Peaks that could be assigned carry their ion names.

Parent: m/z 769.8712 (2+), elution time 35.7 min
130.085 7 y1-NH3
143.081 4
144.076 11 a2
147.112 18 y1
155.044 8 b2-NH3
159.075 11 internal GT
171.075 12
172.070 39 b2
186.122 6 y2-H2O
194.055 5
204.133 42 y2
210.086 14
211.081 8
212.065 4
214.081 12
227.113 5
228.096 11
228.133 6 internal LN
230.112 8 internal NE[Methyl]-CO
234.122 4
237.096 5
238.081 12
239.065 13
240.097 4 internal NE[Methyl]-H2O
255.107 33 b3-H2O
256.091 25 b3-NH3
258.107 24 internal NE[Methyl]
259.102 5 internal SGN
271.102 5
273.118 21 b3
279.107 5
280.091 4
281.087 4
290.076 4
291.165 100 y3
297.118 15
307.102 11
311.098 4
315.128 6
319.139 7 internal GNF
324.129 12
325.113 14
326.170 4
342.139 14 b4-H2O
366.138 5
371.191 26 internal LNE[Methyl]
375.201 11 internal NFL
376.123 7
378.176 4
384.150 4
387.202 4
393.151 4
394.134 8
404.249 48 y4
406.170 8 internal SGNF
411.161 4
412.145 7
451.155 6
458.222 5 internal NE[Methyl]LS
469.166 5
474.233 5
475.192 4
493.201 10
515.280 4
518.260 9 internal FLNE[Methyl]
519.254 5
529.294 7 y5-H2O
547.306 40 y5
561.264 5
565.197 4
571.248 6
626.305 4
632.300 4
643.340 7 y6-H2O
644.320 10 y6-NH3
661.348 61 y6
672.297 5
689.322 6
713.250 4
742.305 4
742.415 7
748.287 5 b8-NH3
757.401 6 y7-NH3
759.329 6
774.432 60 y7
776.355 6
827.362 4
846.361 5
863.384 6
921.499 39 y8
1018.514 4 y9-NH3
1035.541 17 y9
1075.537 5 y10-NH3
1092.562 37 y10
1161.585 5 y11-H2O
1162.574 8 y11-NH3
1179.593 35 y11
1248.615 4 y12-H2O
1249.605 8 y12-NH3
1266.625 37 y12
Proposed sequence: NGTSSGNFLNE[Methyl]LSGK
Confidence in the match: highly likely, 90%
Modifications: methylation on E11
Theoretical neutral mass: 1537.7372 Da
Explained intensity: 71%
Bonds covered: 13 of 14
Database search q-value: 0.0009
Protein match: SusC-like TonB-dependent receptor (Fjoh_0403, A5FMY7)
Residues: 133-147
Species: Flavobacterium johnsoniae

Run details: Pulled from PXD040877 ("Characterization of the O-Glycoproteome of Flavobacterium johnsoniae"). This one is from Flavobacterium johnsoniae UW101. Recorded for this sample: strain: UW101; material: soluble fraction; extract: SDS-PAGE gel bands, trypsin digest. The proteins underwent trypsin digestion. The measurements were made on Orbitrap Fusion Lumos.